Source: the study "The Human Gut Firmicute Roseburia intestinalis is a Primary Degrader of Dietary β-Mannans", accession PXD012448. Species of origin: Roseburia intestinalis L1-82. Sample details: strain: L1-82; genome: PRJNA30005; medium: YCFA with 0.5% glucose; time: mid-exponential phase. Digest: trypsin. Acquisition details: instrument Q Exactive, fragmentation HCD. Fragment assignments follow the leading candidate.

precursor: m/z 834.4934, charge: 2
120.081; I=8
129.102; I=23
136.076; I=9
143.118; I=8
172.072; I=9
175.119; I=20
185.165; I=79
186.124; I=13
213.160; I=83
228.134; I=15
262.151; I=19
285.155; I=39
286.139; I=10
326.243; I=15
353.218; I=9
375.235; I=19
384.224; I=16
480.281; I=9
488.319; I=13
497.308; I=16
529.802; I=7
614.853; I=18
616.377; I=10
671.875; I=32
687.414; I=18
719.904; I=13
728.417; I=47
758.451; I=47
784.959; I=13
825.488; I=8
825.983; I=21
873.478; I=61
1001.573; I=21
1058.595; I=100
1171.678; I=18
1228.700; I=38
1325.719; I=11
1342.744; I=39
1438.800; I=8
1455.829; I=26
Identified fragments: 175.119 = y1 +R; 262.151 = y2 +S; 375.235 = y3 +I; 488.319 = y4 +I; 616.377 = y5 +Q; 687.414 = y6 +A; 758.451 = y7 +A; 873.478 = y8 +D; 1001.573 = y9 +K; 1058.595 = y10 +G; 529.802 = y10++; 1171.678 = y11 +L; 1228.700 = y12 +G; 614.853 = y12++; 1342.744 = y13 +N; 671.875 = y13++; 1455.829 = y14 +L; 728.417 = y14++; 784.959 = y15++ +I; 213.160 = b2 +VI; 326.243 = b3 +L; 497.308 = b5 +NG; 1325.719 = y13-NH3; 1438.800 = y14-NH3; 719.904 = y14-NH3++; 480.281 = b5-NH3; 185.165 = a2; 825.488 = precursor-H2O++; 825.983 = precursor-NH3++; 172.072 = internal-NG; 186.124 = internal-GK; 228.134 = internal-LN; 285.155 = internal-LNG; 384.224 = internal-AAQI
Peptide candidates: {"VILNGLGKDAAQIISR": "confident"}
Formula: C73H130N22O22 | Monoisotopic mass: 1666.9730 Da | Matched intensity: 93% | Backbone bonds with an ion: 15 of 15 | Protein: GGGtGRT protein (RIL182_01792, C7GFG3) | Residues: 151-166 | Order not shown by the fragments: none